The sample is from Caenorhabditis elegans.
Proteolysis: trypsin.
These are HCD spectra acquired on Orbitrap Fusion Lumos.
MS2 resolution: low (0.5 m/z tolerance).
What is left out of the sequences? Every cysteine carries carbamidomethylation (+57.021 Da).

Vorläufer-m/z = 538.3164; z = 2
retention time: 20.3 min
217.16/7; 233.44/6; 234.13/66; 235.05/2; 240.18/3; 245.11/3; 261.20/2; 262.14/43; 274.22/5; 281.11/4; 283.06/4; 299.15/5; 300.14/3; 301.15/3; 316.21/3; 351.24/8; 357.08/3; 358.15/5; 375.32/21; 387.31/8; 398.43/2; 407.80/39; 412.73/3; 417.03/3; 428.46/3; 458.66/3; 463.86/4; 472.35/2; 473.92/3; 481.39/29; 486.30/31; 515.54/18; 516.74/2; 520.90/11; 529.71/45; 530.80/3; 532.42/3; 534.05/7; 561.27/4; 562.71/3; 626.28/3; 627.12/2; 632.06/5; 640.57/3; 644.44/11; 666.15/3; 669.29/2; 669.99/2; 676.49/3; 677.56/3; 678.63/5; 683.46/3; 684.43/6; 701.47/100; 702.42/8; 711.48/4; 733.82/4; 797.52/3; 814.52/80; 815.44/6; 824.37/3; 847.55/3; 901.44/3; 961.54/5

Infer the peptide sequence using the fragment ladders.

From precursor m/z 538.3164 and charge 2+, the neutral mass comes to 1074.618 Da.

y ladder, read from the C-terminal end, beginning with water plus a proton (19.018):
y2 274.22: +255.20 = a gap, perhaps R + V
y3 387.31: +113.09 = L/I
y4 515.54: +128.23 = K/Q
y5 644.44: +128.90 = E
y6 701.47: +57.03 = G
y7 814.52: +113.05 = L/I
y8 961.54: +147.02 = F
The gap from the last y ion to the whole peptide (MH+) is 114.09, which corresponds to N

b ions read from the N-terminal end; the starting point is a proton (1.007):
b2 262.14: +261.13 = a gap, perhaps C(+57.02) + T, or F + N, or M(+15.99) + N
b3 375.32: +113.18 = L/I
b 561.27: +185.95 = a gap, perhaps W, or A + D, or E + G, or S + V

Together the steps give NFLGE(K/Q)L[gap 255.20], with each open stretch written as its mass. L = Leu or Ile.

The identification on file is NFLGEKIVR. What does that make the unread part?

The gap of 255.20 is VR, calculated 255.170.
Total: 1074.619 Da calculated, 1074.618 Da from the precursor.

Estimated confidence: 0.99
Assignments:
ion	m/z
a2	234.13
b2-NH3	245.11
b2	262.14
y2	274.22
b3-NH3	358.15
b3	375.32
y3	387.31
y7++	407.80
y8++	481.39
y4	515.54
prec-H2O++	529.71
b5	561.27
y5	644.44
y6-H2O	683.46
y6-NH3	684.43
y6	701.47
y6 13C	702.42
y7-NH3	797.52
y7	814.52
y7 13C	815.44
y8	961.54